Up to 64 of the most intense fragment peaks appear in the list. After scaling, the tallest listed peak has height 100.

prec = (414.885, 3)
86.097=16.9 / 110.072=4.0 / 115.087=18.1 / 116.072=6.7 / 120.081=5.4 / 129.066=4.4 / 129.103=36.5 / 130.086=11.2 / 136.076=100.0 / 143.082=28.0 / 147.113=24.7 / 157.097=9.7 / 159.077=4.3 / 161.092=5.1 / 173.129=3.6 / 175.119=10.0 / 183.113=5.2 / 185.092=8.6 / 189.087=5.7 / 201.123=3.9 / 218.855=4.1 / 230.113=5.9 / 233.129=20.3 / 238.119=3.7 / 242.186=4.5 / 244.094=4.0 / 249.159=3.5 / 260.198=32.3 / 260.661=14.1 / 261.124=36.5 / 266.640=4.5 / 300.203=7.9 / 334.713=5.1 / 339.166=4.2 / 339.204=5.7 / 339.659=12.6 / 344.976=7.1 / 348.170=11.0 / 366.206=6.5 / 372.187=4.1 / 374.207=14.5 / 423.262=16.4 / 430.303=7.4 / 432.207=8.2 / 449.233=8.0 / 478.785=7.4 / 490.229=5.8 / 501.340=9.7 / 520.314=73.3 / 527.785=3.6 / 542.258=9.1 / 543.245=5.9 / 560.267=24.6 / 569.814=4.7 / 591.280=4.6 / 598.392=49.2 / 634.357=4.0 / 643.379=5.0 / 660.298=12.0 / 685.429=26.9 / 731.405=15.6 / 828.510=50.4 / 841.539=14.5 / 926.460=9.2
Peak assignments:
- Imm-L/I, 86.10
- y1-H2O, 129.10
- y1-NH3, 130.09
- Imm-Y, 136.08
- y1, 147.11
- a2, 161.09
- b2, 189.09
- internal YP-CO, 233.13
- y2-H2O, 242.19
- internal DQ, 244.09
- y2, 260.20
- y4++, 260.66
- internal YP, 261.12
- internal KDQ, 372.19
- internal PYL, 374.21
- y3, 423.26
- b4, 432.21
- y4, 520.31
- y8++, 527.79
- b5-H2O, 542.26
- b5-NH3, 543.25
- b5, 560.27
- y7, 926.46
Sequence: STKDQYPYLK
Estimated confidence: 0.99
Modified residues: none
Elemental formula: C57H87N13O18
Monoisotopic mass: 1241.6292 Da
Explained intensity: 53%
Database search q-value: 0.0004
Protein: Perilipin-2 (PLIN2, Q99541)
Protein positions: 35-44
Protein's organism: Homo sapiens
Measured neutral mass: 1241.633 Da
Stretches of unproven order: S1-T2

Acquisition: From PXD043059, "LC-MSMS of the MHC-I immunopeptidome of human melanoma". Organism of origin: Homo sapiens. Sample conditions: extract: MHC class I immunoprecipitated peptides. No protease digestion was performed before the peptides were measured. Spectra from orbitrap.